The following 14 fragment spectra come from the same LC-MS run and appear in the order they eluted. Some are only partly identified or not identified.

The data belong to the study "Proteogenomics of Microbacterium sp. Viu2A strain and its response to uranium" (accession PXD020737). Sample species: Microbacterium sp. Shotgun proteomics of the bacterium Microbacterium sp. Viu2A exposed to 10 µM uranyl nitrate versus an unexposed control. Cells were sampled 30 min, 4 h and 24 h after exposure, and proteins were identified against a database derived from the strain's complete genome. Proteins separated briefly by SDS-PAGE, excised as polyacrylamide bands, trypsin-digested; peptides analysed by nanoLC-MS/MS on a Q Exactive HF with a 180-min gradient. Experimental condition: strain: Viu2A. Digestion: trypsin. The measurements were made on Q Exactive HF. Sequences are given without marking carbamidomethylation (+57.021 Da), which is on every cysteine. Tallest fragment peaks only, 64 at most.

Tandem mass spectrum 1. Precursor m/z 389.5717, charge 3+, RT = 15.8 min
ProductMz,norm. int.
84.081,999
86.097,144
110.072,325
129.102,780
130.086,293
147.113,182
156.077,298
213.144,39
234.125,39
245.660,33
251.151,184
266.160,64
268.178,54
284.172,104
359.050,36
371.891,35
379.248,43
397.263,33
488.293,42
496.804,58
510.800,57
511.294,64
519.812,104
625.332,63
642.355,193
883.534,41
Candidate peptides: not identified

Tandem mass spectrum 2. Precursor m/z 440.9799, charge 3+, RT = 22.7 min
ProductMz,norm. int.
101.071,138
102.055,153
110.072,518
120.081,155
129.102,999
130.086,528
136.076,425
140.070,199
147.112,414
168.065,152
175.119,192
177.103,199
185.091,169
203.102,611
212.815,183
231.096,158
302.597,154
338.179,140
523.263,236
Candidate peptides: unassigned

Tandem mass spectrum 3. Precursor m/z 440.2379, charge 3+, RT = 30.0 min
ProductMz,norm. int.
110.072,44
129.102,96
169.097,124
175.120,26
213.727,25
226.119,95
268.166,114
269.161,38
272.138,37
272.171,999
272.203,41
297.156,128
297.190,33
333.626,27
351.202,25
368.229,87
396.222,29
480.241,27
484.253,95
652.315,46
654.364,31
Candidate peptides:
#1 MSQRSRTSLPR: long shot, 35%
#2 something else: likely, 65%
Annotation: 175.120 = y1+ | 272.171 = y2+ | 368.229 = y3-NH3+

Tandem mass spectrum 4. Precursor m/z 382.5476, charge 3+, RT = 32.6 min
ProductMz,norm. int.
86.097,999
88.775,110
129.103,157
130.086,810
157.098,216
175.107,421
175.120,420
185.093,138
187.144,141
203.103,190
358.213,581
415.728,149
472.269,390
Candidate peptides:
#1 TTLDGVEVRR: very likely, 90%
Annotation: 175.120 = y1+ | 358.213 = y6++ | 415.728 = y7++ | 472.269 = y8++ | 203.103 = b2+ | 185.093 = b2-H2O+ | 175.107 = a2+ | 129.103 = internal-GV-CO | 157.098 = internal-GV | 86.097 = imm. L/I

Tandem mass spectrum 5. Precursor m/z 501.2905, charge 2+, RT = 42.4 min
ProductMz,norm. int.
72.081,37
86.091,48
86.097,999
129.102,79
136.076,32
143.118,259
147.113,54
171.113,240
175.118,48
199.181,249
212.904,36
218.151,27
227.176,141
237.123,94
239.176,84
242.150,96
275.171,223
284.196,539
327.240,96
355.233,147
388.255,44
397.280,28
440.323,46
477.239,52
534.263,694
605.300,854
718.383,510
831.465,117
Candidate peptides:
#1 GIILAGGTGSR: very likely, 85%
#2 GIILAGGSGTR: long shot, 5%
The fragments do not clearly separate these candidates.
Annotation (first sequence): 175.118 = y1+ | 477.239 = y5+ | 534.263 = y6+ | 605.300 = y7+ | 718.383 = y8+ | 831.465 = y9+ | 171.113 = b2+ | 284.196 = b3+ | 397.280 = b4+ | 143.118 = a2+ | 199.181 = internal-II-CO | 227.176 = internal-II | 242.150 = internal-LAG | 355.233 = internal-ILAG | 86.097 = imm. L/I

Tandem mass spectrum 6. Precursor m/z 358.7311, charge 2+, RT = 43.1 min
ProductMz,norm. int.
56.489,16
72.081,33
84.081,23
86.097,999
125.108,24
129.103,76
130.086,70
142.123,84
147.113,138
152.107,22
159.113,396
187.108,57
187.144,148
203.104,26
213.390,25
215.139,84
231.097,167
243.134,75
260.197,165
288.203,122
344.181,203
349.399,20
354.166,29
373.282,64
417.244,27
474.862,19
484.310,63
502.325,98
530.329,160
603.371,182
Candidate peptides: no peptide assigned

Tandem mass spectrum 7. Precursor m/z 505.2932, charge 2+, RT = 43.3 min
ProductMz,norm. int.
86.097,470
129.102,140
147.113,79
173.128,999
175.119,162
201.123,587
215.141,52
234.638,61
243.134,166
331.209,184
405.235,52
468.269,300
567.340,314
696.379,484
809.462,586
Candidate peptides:
#1 SLLEVHGVR: near certain, 99%
Annotation: 175.119 = y1+ | 331.209 = y3+ | 468.269 = y4+ | 234.638 = y4++ | 567.340 = y5+ | 696.379 = y6+ | 809.462 = y7+ | 405.235 = y7++ | 201.123 = b2+ | 173.128 = a2+ | 215.141 = internal-LE-CO | 243.134 = internal-LE | 86.097 = imm. L/I

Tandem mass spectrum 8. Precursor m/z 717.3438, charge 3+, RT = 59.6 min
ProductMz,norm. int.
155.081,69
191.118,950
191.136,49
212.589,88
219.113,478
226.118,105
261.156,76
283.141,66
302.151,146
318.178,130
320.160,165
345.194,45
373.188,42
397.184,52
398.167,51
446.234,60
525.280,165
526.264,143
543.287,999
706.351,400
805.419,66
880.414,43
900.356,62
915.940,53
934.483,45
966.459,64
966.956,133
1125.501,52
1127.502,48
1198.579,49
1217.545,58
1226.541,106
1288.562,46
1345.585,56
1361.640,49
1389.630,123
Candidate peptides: no reliable match

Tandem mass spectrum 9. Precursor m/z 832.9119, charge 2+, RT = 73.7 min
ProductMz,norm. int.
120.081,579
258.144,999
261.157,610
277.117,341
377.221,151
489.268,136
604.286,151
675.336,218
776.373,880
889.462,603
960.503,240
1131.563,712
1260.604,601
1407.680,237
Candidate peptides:
#1 SGIFEGNALTADEVNK: near certain, 99%
Annotation: 261.157 = y2+ | 489.268 = y4+ | 604.286 = y5+ | 675.336 = y6+ | 776.373 = y7+ | 889.462 = y8+ | 960.503 = y9+ | 1131.563 = y11+ | 1260.604 = y12+ | 1407.680 = y13+ | 258.144 = b3+ | 277.117 = internal-FE | 120.081 = imm. F

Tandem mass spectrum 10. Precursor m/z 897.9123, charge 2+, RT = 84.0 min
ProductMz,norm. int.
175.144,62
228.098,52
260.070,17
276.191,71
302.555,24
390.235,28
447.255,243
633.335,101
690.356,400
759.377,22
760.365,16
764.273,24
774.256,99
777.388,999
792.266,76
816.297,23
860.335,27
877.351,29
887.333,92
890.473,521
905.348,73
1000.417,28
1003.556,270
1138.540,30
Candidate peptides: not identified

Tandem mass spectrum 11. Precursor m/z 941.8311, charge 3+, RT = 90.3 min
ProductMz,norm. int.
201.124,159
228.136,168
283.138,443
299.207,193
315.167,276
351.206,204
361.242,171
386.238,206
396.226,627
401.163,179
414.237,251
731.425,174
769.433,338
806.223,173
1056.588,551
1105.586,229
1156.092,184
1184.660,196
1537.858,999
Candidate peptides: unidentified

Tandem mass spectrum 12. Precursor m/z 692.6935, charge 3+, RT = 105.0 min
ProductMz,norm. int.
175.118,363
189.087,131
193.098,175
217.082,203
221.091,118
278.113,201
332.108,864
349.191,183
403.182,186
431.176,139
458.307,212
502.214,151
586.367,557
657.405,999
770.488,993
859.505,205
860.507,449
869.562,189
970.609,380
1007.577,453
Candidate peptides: no reliable match
Several fragments fit a peptide of similar m/z: TDDVAGDGTTTATVLAQALVR (3+), giving 175.118 = y1+ | 217.082 = b2+ | 332.108 = b3+ | 431.176 = b4+ | 458.307 = y4+ | 502.214 = b5+ | 586.367 = y5+ | 657.405 = y6+ | 770.488 = y7+ | 869.562 = y8+ | 970.609 = y9+

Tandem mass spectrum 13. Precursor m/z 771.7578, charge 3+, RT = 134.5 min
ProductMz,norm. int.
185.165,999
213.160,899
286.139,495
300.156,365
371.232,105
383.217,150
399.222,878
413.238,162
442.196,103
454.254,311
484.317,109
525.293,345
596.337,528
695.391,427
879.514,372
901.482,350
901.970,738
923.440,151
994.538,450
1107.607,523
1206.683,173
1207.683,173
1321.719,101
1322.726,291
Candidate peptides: no reliable match

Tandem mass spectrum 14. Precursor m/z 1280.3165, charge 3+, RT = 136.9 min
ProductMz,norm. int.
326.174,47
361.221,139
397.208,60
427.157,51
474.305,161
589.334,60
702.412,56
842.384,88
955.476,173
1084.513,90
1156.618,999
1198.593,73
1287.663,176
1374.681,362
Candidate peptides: no peptide assigned